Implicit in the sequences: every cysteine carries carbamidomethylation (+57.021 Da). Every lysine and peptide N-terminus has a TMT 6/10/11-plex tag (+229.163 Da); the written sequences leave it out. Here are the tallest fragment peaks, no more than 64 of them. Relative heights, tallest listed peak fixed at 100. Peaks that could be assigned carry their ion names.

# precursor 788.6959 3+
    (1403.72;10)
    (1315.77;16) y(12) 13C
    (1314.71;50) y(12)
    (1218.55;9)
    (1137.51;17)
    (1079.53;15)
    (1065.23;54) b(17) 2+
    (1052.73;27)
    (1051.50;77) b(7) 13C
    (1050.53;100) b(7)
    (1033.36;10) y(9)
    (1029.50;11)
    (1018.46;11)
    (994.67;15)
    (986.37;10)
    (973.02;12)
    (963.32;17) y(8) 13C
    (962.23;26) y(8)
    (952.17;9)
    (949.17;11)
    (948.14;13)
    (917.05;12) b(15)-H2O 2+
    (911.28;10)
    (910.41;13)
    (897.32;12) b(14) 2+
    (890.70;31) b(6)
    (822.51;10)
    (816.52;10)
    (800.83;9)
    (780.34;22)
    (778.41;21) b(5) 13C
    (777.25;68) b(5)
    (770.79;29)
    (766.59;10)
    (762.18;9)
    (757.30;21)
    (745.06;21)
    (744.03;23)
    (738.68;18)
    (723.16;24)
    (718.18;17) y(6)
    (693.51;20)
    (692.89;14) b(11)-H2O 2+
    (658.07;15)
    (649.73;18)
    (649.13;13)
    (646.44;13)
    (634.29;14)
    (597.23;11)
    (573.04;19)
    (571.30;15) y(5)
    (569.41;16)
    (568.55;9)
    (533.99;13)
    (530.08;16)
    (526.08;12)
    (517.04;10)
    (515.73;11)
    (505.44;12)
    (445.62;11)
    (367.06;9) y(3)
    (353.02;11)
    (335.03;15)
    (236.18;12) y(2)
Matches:
1) TFPSDLCPPSAPFFGFMGC	0.99
Formula: C106[13C]4H155N22[15N]O29S3
Calculated mass: 2363.0628 Da
Precursor error: +1.3 ppm
Backbone bonds with an ion: 9 of 18
Species: Paratrimastix pyriformis
Precursor neutral mass: 2363.066 Da
Order taken from the database: T1-D5, P8-S10, P12-F13, G15-F16, G18-C19

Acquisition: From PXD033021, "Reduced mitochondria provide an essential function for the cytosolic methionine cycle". The sample was taken from Paratrimastix pyriformis. Sample details: material: cells; tmt channels: differential centrifugation subcellular fractions (LOPIT). Proteolysis was carried out with trypsin. Instrument: Orbitrap Fusion; fragmentation: CID. Fragment m/z values are accurate only to about 0.5.